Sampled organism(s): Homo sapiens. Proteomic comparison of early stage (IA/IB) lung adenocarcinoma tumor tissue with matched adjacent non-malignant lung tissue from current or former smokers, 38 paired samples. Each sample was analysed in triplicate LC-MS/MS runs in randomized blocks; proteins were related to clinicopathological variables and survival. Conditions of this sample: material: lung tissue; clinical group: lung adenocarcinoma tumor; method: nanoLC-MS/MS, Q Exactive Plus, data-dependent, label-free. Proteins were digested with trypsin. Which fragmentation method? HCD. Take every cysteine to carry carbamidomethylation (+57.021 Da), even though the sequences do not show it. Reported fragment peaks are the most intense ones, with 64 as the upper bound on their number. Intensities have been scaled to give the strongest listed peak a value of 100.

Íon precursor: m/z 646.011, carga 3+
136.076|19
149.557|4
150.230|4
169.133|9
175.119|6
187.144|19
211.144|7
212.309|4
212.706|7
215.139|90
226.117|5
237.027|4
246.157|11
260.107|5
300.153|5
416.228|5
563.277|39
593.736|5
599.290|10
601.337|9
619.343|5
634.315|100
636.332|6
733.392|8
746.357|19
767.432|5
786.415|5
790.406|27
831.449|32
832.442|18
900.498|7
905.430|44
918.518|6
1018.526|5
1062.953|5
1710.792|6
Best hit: LTFSGLLNALDGVASTEAR picked at isotope +1 - highly likely
PTMs: none
Theoretical neutral mass: 1934.0109 Da
Explained intensity: 65%
Backbone bonds with an ion: 10 of 18
Source protein: Mitochondrial chaperone BCS1 (BCS1L, Q9Y276)
Precursor neutral mass: 1935.011 Da (M+1 peak)
Order not shown by the fragments: L1-T2, F3-L6, L7-A9, S15-E17
Identified fragments: {"175.12": "y1", "187.14": "a2", "215.14": "b2", "246.16": "y2", "300.15": "internal ALD", "563.28": "y5", "601.34": "b6-H2O", "619.34": "b6", "634.32": "y6", "733.39": "y7", "790.41": "y8", "905.43": "y9", "1018.53": "y10"}